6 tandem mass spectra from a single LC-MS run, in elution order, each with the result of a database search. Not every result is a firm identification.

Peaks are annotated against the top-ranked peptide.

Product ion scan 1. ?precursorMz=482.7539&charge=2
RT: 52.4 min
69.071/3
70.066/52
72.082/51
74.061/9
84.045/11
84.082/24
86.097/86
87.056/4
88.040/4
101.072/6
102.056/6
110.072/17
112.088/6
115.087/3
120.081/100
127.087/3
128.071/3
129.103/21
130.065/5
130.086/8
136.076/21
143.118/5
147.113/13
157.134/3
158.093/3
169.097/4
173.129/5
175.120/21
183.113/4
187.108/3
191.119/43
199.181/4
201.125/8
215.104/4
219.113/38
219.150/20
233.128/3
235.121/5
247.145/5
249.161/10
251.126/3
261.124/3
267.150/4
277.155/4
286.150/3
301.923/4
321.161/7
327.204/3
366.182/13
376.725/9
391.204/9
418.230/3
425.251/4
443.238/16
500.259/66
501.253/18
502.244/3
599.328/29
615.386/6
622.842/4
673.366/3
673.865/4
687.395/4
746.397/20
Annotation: 175.120 = y1, 443.238 = y4, 500.259 = y5, 599.328 = y6, 746.397 = y7, 219.113 = b2, 366.182 = b3, 158.093 = y1-NH3, 191.119 = a2, 219.150 = internal FV-CO, 247.145 = internal FV, 70.066 = P immonium, 72.082 = V immonium, 87.056 = N immonium, 112.088 = R-NH3 immonium, 120.081 = F immonium
Sequence: AFFVGPGNR
Assignment confidence: near certain, 99%
Close rivals: none
Mass error: +0.6 ppm | Species: Homo sapiens | Peptide ends: one end was not made by the enzyme | Residues whose order the peaks leave open: A1-F2, P6-N8

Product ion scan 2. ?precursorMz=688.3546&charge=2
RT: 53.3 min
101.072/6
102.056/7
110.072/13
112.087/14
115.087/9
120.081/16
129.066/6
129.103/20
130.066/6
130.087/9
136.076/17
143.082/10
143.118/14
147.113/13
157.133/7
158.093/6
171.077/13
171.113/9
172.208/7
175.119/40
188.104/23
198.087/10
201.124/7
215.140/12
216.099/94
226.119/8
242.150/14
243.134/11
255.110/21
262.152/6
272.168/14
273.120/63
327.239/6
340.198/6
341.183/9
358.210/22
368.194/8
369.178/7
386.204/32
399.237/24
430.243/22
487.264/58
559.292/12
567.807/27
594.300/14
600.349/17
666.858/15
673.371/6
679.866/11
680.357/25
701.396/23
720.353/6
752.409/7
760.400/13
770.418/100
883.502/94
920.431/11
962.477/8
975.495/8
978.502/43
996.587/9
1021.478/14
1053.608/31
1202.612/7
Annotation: 175.119 = y1, 673.371 = y7, 760.400 = y8, 920.431 = y9, 1021.478 = y10, 242.150 = b3, 158.093 = y1-NH3, 399.237 = y4-NH3, 157.133 = a2, 102.056 = E immonium, 112.087 = R-NH3 immonium
Sequence: LAGLTC(+57.02)SGAEGLAR
Assignment confidence: very likely, 90%
Close rivals: none
Mass error: +1.5 ppm | Species: Homo sapiens | Residues whose order the peaks leave open: L1-G3, G8-A13

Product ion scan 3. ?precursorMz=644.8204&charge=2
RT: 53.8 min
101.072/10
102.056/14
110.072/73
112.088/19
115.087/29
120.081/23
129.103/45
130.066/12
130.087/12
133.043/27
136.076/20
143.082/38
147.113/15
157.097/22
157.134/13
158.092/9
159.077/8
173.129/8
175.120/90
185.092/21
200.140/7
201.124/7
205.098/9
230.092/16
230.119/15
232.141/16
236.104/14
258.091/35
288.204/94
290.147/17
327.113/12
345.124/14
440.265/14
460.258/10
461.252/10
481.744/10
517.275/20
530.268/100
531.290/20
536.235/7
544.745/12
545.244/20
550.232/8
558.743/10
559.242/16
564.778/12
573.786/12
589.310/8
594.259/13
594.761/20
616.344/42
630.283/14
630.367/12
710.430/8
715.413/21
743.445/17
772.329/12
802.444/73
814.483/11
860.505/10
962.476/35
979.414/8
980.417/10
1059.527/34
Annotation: 175.120 = y1, 288.204 = y2, 517.275 = y4, 616.344 = y5, 715.413 = y6, 802.444 = y7, 962.476 = y8, 481.744 = y8++, 1059.527 = y9, 530.268 = y9++, 573.786 = y10++, 143.082 = b2, 158.092 = y1-NH3, 564.778 = y10-H2O++, 115.087 = a2, 157.097 = internal SP-CO, 159.077 = internal AS, 185.092 = internal SP, 258.091 = internal PC(+57.02), 327.113 = internal SPC(+57.02)-H2O, 345.124 = internal SPC(+57.02), 112.088 = R-NH3 immonium, 133.043 = C(cam) immonium
Sequence: AASPC(+57.02)SVVNDLR
Assignment confidence: near certain, 99%
Close rivals: none
Mass error: +1.6 ppm | Species: Homo sapiens | Peptide ends: one end was not made by the enzyme | Residues whose order the peaks leave open: N9-D10

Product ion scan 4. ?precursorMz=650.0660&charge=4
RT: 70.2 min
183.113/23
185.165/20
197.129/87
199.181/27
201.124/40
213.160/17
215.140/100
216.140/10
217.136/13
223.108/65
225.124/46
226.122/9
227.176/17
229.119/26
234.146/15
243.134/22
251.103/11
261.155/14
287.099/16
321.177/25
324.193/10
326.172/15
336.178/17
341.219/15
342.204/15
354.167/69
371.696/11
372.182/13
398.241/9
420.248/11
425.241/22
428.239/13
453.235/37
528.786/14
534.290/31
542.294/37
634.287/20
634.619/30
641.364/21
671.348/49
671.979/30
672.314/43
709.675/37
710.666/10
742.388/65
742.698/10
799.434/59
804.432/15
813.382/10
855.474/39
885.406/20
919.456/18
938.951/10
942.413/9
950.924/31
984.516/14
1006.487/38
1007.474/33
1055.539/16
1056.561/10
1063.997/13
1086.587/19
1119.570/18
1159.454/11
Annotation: 234.146 = y2, 321.177 = y3, 420.248 = y4, 534.290 = y5, 671.348 = y6, 336.178 = y6++, 742.388 = y7, 371.696 = y7++, 855.474 = y8, 428.239 = y8++, 984.516 = y9, 1055.539 = y10, 950.924 = y17++, 634.287 = y17+++, 1007.474 = y18++, 671.979 = y18+++, 1063.997 = y19++, 709.675 = y19+++, 742.698 = y20+++, 243.134 = b2, 372.182 = b3, 942.413 = y17-NH3++, 225.124 = b2-H2O, 354.167 = b3-H2O, 453.235 = b4-H2O, 215.140 = a2, 185.165 = internal VL-CO, 199.181 = internal LL-CO, 201.124 = internal EV-CO, 213.160 = internal VL, 223.108 = internal SY-CO, 227.176 = internal LL, 229.119 = internal EV, 251.103 = internal SY, 324.193 = internal LEV-H2O, 342.204 = internal LEV, 634.619 = y17+++ isotope, 672.314 = y18+++ isotope
Sequence: ELEVLLM(+15.99)CNKSYCAEIAHNVSSK
Assignment confidence: near certain, 99%
Close rivals: none
Mass error: +0.5 ppm | Species: Homo sapiens | Residues whose order the peaks leave open: E1-L2, M7-C13, S22-K23

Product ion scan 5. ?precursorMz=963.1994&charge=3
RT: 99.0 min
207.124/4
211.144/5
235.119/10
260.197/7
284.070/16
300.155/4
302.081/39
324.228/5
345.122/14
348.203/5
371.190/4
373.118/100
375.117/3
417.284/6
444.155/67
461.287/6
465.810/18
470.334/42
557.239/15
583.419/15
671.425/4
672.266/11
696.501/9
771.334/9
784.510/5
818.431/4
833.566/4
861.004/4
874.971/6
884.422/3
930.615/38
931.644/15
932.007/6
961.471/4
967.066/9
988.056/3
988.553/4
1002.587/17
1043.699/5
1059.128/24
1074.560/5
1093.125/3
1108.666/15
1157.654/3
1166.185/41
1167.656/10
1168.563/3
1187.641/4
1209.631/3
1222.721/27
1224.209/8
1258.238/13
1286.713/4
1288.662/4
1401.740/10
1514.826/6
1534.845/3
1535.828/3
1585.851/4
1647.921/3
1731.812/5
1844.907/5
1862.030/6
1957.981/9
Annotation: 260.197 = y2, 470.334 = y4, 583.419 = y5, 696.501 = y6, 833.566 = y7, 417.284 = y7++, 930.615 = y8, 465.810 = y8++, 1043.699 = y9, 967.066 = y16++, 1002.587 = y17++, 1059.128 = y18++, 1108.666 = y19++, 1166.185 = y20++, 1222.721 = y21++, 1258.238 = y22++, 302.081 = b3, 373.118 = b4, 444.155 = b5, 557.239 = b6, 672.266 = b7, 771.334 = b8, 884.422 = b9, 1168.563 = b12, 1731.812 = b16, 1957.981 = b18, 1209.631 = b22++, 1157.654 = y20-NH3++, 284.070 = b3-H2O, 345.122 = a4, 207.124 = internal PH-CO, 211.144 = internal LP, 235.119 = internal PH, 300.155 = internal ALD, 324.228 = internal LLP, 348.203 = internal LPH, 371.190 = internal AALD, 461.287 = internal LLPH, 671.425 = internal PHILPL
Sequence: C(+39.99)SAAALDVLANVYRDELLPHILPLLK
Assignment confidence: likely, 70%
Close rivals: none

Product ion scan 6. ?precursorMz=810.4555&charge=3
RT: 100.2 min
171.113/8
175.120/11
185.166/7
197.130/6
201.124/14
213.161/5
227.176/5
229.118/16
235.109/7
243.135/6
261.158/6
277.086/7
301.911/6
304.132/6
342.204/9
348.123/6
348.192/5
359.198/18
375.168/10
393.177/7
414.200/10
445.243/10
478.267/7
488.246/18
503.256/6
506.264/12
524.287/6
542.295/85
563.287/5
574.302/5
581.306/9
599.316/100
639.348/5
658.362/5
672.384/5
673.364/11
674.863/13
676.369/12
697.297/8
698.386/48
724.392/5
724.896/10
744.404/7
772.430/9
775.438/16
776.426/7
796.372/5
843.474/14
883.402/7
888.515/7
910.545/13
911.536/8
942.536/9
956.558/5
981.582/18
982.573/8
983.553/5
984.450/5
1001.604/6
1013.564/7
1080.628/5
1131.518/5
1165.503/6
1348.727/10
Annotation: 261.158 = y3, 348.192 = y4, 445.243 = y5, 542.295 = y6, 599.316 = y7, 698.386 = y8, 910.545 = y10, 981.582 = y11, 1080.628 = y12, 235.109 = b2, 393.177 = b4, 506.264 = b5, 563.287 = b6, 676.369 = b7, 775.438 = b8, 888.515 = b9, 1001.604 = b10, 1348.727 = b13, 524.287 = y6-H2O, 581.306 = y7-H2O, 304.132 = b3-H2O, 375.168 = b4-H2O, 488.246 = b5-H2O, 658.362 = b7-H2O, 478.267 = a5, 171.113 = internal IG, 185.166 = internal LV-CO, 213.161 = internal LV, 227.176 = internal LL, 277.086 = internal M(+15.99)E, 348.123 = internal M(+15.99)EA, 359.198 = internal SSAI, 503.256 = internal LLM(+15.99)E
Sequence: FSSAIGLVLLM(+15.99)EAVAVLVGPPSGGK with an M+1 precursor
Assignment confidence: near certain, 99%
Close rivals: none
Species: Homo sapiens | Residues whose order the peaks leave open: F1-S2, S3-A4, M11-A13, V16-L17, G23-K25

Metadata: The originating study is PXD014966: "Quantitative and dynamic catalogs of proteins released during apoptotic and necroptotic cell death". organism=Homo sapiens. Conditions of this sample: time: 7 h; method: label-free. Digest: trypsin. Fragmentation mode: HCD.